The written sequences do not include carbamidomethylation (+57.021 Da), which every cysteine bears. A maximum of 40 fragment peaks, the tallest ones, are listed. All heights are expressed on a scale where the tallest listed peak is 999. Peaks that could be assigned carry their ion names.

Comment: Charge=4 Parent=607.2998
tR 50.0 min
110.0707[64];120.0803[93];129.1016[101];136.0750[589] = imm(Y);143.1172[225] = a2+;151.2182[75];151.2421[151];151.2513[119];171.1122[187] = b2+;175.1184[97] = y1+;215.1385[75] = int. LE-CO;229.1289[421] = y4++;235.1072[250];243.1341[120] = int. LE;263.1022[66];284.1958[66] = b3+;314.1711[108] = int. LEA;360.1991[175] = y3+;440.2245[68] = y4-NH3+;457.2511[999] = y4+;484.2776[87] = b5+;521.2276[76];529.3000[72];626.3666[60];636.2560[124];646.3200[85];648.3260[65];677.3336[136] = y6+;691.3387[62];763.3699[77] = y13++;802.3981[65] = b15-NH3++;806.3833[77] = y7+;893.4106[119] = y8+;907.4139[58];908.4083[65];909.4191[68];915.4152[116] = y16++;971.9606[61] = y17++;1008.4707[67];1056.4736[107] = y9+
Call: AVLEALGSCLNNKYSEGYPGQR 99%
Mods: only the fixed ones
Chemical formula: C104H164N30O35S
Precursor mass error: +0.2 ppm
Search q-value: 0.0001
From protein: Serine hydroxymethyltransferase, cytosolic (SHMT1, P34896)
Residues: 60-81
Species: Homo sapiens
Neutral mass: 2425.170 Da
Further peaks fit a co-eluting peptide: KGTDIMYTGTLDCWR (3+, m/z 606.28): y3+ 521.2276, y4+ 636.2560, b6+ 646.3200, y7+ 907.4139

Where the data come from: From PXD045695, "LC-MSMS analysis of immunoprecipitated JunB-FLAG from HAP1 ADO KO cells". Sampled organism(s): Homo sapiens. The sample: strain: HAP1; material: cells; genotype: ADO knockout, transfected with JUNB-FLAG plasmid; health: chronic myelogenous leukemia derived cell line; treatment: non-targeting control siRNA; dose: 25 nM siRNA; medium: IMDM; extract: JUNB-FLAG immunoprecipitation (Flag-Trap), Arg-C digest. Setup: Orbitrap Eclipse, HCD.